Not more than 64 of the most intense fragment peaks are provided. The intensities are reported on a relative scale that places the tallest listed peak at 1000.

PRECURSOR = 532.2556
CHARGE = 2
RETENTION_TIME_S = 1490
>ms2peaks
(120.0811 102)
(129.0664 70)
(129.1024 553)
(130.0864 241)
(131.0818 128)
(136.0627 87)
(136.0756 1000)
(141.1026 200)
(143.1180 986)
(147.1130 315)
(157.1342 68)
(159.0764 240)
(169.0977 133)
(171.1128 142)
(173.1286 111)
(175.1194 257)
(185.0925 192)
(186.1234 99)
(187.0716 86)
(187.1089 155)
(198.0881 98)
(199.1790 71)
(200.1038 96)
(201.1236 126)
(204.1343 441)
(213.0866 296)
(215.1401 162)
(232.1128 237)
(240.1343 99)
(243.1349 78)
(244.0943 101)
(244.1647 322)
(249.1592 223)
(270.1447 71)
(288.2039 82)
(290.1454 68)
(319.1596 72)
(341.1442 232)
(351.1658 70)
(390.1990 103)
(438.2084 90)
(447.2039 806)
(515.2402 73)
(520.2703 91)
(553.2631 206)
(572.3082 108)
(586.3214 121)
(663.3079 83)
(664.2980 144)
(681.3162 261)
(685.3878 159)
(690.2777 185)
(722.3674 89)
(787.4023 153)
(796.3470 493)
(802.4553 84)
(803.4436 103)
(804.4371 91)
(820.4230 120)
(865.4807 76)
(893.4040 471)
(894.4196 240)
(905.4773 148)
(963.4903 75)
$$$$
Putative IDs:
1) GIPDQYADGK - 99%
PTMs: none | Chemical formula: C46H70N12O17 | Calculated mass: 1062.4982 Da | Precursor error: -1.4 ppm | Matched intensity: 62% | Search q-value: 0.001 | Measured neutral mass: 1062.497 Da | Order not fixed by the main ion series: G1-I2
Interpreted peaks: 129.1024 is y1-H2O | 130.0864 is y1-NH3 | 136.0756 is imm Y | 143.1180 is a2 | 147.1130 is y1 | 159.0764 is int AD-CO | 171.1128 is b2 | 185.0925 is int PD-CO | 186.1234 is y2-H2O | 187.0716 is int AD | 187.1089 is y2-NH3 | 204.1343 is y2 | 213.0866 is int PD | 244.0943 is int DQ | 319.1596 is y3 | 341.1442 is int PDQ | 390.1990 is y4 | 447.2039 is y8^2+ | 553.2631 is y5 | 663.3079 is y6-H2O | 664.2980 is y6-NH3 | 681.3162 is y6 | 690.2777 is int PDQYAD | 796.3470 is y7 | 893.4040 is y8

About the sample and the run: Enzyme: trypsin. How were the spectra acquired? On LTQ Orbitrap, using HCD.